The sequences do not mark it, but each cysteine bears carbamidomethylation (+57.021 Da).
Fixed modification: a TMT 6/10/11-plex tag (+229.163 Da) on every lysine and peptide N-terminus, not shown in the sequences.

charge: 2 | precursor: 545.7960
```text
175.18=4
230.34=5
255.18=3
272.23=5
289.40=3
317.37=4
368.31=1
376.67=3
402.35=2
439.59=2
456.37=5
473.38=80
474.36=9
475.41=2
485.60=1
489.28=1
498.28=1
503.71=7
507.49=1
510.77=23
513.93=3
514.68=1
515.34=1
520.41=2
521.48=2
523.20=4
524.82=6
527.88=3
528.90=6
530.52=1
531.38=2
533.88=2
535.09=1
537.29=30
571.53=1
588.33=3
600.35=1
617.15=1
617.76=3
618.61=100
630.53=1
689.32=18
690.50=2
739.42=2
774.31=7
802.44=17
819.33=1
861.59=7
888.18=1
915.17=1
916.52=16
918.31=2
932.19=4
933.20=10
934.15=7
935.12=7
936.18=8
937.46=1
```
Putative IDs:
  SWDAINR, probability 0.99
Monoisotopic mass: 1089.5770 Da | Error: +0.4 ppm | Explained intensity: 59% | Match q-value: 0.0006
Annotated peaks: 175.18 (y_1) | 272.23 (y_2-NH3) | 317.37 (b_1) | 456.37 (y_4-NH3) | 473.38 (y_4) | 474.36 (y_4 isotope) | 588.33 (y_5) | 618.61 (b_3) | 689.32 (b_4) | 690.50 (b_4 isotope) | 802.44 (b_5) | 916.52 (b_6)

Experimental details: The sample material stems from Homo sapiens. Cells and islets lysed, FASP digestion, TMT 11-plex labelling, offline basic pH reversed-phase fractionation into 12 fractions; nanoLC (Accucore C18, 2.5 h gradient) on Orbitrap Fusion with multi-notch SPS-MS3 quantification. Sample conditions: run type: fraction series; material: hiPSC-derived pancreatic endocrine cells and adult pancreatic islets (mixed in TMT pool); extract: basic pH reversed-phase peptide fraction. Digested with trypsin. Fragmentation was carried out by CID, with Orbitrap Fusion as the instrument. MS2 resolution: low (0.5 m/z tolerance).